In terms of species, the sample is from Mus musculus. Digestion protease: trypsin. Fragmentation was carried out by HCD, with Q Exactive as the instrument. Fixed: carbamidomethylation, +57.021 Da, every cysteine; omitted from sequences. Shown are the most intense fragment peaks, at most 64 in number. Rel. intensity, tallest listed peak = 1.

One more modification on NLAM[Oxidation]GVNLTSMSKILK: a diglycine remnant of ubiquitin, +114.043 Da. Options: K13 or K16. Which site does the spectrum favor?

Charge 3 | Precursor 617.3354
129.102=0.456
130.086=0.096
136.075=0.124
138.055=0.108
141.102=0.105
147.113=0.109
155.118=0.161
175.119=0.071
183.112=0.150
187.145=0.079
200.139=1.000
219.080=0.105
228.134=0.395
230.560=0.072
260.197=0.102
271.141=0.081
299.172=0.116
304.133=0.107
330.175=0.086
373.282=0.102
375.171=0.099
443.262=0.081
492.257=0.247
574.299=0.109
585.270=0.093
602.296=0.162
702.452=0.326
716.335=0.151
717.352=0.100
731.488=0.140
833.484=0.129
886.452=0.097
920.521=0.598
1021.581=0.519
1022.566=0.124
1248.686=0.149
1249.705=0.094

A fit to y1 at 147.113, y2 at 260.197 and y3 at 373.282 is obtained with K13 and not with K16. With the modification at K13, the peptide reads NLAM[Oxidation]GVNLTSMSK[GG]ILK.

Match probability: 99%
Marked peaks: 147.113 = y1, 260.197 = y2, 373.282 = y3, 187.145 = y3 2+, 702.452 = y5, 833.484 = y6, 920.521 = y7, 1021.581 = y8, 1248.686 = y10, 228.134 = b2, 299.172 = b3, 602.296 = b6, 716.335 = b7, 129.102 = y1-H2O, 130.086 = y1-NH3, 585.270 = b6-NH3, 200.139 = a2, 574.299 = a6, 219.080 = int. AM[Oxidation], 271.141 = int. GVN, 304.133 = int. M[Oxidation]GV, 330.175 = int. SK[GG], 375.171 = int. AM[Oxidation]GV, 443.262 = int. SK[GG]I